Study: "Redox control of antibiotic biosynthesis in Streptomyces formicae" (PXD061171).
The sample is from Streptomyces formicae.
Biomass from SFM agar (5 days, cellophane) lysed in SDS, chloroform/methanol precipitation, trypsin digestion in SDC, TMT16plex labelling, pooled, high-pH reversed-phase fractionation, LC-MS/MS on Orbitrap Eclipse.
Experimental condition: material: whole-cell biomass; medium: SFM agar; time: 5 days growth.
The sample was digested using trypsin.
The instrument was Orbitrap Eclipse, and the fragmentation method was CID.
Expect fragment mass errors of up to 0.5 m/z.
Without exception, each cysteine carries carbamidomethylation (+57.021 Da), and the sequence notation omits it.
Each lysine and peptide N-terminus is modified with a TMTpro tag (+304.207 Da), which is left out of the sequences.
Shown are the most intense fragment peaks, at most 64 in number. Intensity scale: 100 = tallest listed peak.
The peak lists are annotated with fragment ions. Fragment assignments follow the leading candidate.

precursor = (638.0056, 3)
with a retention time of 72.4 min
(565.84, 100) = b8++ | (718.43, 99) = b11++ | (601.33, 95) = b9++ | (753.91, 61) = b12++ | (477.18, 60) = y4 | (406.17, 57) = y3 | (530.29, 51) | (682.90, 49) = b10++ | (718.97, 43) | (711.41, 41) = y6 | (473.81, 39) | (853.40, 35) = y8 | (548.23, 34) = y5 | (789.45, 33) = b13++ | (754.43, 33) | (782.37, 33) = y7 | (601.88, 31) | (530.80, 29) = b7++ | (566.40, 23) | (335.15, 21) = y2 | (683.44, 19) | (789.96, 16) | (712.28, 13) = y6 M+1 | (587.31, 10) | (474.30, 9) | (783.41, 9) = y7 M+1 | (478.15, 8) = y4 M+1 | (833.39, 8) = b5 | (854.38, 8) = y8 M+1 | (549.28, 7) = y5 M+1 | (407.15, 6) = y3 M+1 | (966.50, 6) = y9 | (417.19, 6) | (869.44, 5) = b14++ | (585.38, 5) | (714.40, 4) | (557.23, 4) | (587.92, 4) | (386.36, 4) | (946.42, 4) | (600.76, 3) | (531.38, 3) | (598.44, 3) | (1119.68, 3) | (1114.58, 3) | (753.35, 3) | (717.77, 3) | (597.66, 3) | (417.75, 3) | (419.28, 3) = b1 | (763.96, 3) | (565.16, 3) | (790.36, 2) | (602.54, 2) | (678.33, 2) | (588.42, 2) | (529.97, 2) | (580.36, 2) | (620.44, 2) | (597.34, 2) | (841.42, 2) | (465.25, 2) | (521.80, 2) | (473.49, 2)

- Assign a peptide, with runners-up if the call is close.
  NSQAQLLAAYAAACR, secure

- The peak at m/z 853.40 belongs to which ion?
  The annotation at m/z 853.40 is y8, which stands for the last 8 residues (AAYAAACR), charge 1+.

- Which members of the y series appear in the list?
  y2, y3, y4, y5, y6, y7, y8 and y9.